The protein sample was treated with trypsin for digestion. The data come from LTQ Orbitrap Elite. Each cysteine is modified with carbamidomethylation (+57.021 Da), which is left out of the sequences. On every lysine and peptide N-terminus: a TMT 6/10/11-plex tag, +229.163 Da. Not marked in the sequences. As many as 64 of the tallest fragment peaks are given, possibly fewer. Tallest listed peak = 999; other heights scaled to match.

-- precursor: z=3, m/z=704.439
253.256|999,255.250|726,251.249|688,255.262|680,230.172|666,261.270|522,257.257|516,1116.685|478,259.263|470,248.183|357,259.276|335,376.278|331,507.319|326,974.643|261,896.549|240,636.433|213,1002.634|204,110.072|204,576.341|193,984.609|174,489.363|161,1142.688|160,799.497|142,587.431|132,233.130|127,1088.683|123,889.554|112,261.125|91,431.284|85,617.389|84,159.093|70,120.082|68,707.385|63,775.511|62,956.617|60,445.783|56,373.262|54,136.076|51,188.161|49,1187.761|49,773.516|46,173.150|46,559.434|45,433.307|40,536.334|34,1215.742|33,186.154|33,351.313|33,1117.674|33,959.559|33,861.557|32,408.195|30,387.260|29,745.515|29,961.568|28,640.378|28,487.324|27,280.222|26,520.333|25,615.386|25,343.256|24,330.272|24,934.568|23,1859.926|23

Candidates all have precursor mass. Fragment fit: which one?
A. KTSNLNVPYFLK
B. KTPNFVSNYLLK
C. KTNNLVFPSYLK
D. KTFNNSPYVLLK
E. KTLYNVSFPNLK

Select A (KTSNLNVPYFLK).

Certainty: 99%
Matched peaks: 230.17 = cleaved tag | 1116.69 = b6 | 376.28 = y1 | 974.64 = a5 | 896.55 = y5 | 636.43 = y3 | 1002.63 = b5 | 489.36 = y2 | 799.50 = y4 | 587.43 = b1 | 1088.68 = a6 | 889.55 = b4 | 120.08 = imm. F | 775.51 = b3 | 136.08 = imm. Y | 1187.76 = a7 | 559.43 = a1 | 1215.74 = b7 | 861.56 = a4 | 408.20 = internal PYF